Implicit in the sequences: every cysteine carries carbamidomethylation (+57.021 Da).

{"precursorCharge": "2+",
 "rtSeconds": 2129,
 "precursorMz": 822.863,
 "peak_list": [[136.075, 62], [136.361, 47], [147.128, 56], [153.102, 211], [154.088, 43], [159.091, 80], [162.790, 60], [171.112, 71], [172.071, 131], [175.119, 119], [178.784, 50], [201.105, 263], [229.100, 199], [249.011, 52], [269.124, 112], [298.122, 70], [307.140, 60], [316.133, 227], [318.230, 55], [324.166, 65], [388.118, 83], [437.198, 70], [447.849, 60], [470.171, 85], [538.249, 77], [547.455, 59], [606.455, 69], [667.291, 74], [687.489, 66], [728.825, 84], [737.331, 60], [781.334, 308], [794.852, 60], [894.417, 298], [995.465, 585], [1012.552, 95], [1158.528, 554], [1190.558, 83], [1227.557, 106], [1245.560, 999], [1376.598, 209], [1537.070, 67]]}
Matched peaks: y1 at 175.12; y3 at 437.20; y4 at 538.25; y5 at 667.29; y6 at 781.33; y7 at 894.42; y8 at 995.47; y9 at 1158.53; y10 at 1245.56; y11 at 1376.60; y12 2+ at 737.33; b2 at 172.07; b3 at 269.12; y10-H2O at 1227.56; b5-NH3 at 470.17; int PM-CO at 201.11; int PM at 229.10; int PMS-H2O at 298.12; int PMS at 316.13; Imm-Y at 136.08
Hits:
1. GNPMSYTINETMMR 99%
Molecular formula: C67H109N19O23S3; Calculated mass: 1643.7106 Da; Cleavages seen: 11 of 13

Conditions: Source organism: Flavobacterium johnsoniae UW101. Sample details: strain: UW101; extract: SDS-PAGE gel bands, trypsin digest. The digesting enzyme was trypsin. For these measurements the instrument was Orbitrap Fusion Lumos.